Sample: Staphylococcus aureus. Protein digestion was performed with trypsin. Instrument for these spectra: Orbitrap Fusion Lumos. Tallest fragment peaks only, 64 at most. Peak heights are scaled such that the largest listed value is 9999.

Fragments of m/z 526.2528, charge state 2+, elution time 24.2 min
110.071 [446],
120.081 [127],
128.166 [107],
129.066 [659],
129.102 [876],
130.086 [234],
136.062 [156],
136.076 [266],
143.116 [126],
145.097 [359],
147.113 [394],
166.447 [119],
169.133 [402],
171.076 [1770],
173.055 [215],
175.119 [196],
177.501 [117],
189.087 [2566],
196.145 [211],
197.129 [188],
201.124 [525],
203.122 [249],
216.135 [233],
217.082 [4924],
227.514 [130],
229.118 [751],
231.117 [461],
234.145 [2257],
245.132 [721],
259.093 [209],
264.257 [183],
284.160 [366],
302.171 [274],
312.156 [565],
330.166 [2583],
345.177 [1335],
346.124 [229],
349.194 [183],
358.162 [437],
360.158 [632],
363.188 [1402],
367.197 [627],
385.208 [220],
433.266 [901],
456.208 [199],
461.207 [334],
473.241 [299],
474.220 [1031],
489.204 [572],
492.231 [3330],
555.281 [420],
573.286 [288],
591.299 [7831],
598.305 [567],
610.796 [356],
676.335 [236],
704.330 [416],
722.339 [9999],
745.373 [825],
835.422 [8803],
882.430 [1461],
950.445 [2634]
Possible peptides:
  TDLMVEESK (confident, 99%)
Mods: none
Chemical formula: C43H74N10O18S
Precursor mass error: +0.7 ppm
Share of listed intensity explained: 83%
Bonds covered: 8 of 8
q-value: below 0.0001
Protein: 6-phosphogluconate dehydrogenase, decarboxylating (gnd, Q931R3)
Taxon: Staphylococcus aureus
Order not fixed by the main ion series: none
Identified fragments: y6 722.339, y7 835.422, y5 591.299, b2 217.082, y4 492.231, y8 950.445, b3 330.166, a2 189.087, y2 234.145, y3 363.188, y3-H2O 345.177, y4-H2O 474.220, y1-H2O 129.102, int DL 229.118, int LM 245.132, int DLM 360.158, int MVEE 489.204, b3-H2O 312.156, int DL-CO 201.124, int MV 231.117, int VEE 358.162, y6-H2O 704.330, y1 147.113, b4 461.207, int LMVE 473.241, y5-H2O 573.286, a3 302.171, int MV-CO 203.122, y1-NH3 130.086, y2-H2O 216.135, int EES 346.124, int EE 259.093